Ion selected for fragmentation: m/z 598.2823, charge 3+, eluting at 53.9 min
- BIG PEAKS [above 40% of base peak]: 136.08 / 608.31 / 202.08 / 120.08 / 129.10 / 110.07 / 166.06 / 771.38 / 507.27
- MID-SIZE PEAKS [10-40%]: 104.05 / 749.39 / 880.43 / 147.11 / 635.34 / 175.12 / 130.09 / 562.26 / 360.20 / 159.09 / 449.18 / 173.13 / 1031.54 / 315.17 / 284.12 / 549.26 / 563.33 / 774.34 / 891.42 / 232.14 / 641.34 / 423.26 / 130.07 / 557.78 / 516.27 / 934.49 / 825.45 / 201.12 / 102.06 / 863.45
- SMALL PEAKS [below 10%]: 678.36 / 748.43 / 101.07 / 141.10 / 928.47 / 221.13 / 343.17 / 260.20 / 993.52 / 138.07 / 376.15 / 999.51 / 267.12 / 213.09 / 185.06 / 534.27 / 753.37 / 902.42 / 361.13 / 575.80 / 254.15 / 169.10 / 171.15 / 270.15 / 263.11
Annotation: y1 175.12, y2 232.14, y3 360.20, y4 507.27, y5 608.31, y6 771.38, y7 902.42, b8 891.42, y3-NH3 343.17, y6-H2O 753.37, y13-H2O²⁺ 774.34, immonium Q 101.07, immonium E 102.06, immonium M 104.05, immonium F 120.08, immonium Y 136.08
Rank 1: VKEDTGFNMYTFQGR, 0.99
PTMs: none
Calculated mass: 1791.8250 Da
Precursor mass error: +0.0 ppm
Matched intensity: 38%
Bond coverage: 7 of 14
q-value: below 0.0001
Protein: Eukaryotic translation initiation factor 3 subunit B (eIF3b, Q0E940)
Measured neutral mass: 1791.825 Da
Residues whose order the peaks leave open: V1-N8

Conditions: The material is from Drosophila melanogaster. The digestion used trypsin. The spectra come from Q Exactive, and fragmentation was by HCD.